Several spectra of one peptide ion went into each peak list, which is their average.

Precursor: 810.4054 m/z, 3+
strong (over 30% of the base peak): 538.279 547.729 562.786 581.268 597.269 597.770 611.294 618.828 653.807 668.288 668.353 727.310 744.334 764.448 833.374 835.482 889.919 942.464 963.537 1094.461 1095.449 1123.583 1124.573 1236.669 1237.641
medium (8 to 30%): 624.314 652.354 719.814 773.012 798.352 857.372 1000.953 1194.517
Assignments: 538.279 (y4), 764.448 (y6 +LI), 835.482 (y7 +A), 963.537 (y8 +Q), 1123.583 (y9 +C(cam)), 1236.669 (y10 +I), 618.828 (y10++), 668.353 (y11++ +V), 581.268 (b5), 668.288 (b6 +S), 1094.461 (b10), 547.729 (b10++), 597.269 (b11++ +V), 653.807 (b12++ +I), 833.374 (b15++ +C(cam)QA), 889.919 (b16++ +L), 597.770 (b11++ isotope), 1095.449 (b10 isotope), 1124.573 (y9 isotope)
Suggested sequence: LHN(deam)NTSPDDVVIC(cam)QALIDYIK
Est. probability: 0.60
Next best: LHNN(deam)TSPDDVVIC(cam)QALIDYIK, 0.40
These differ only in where the modification sits.

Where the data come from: Sample species: Zea mays. Fragmentation method: CID.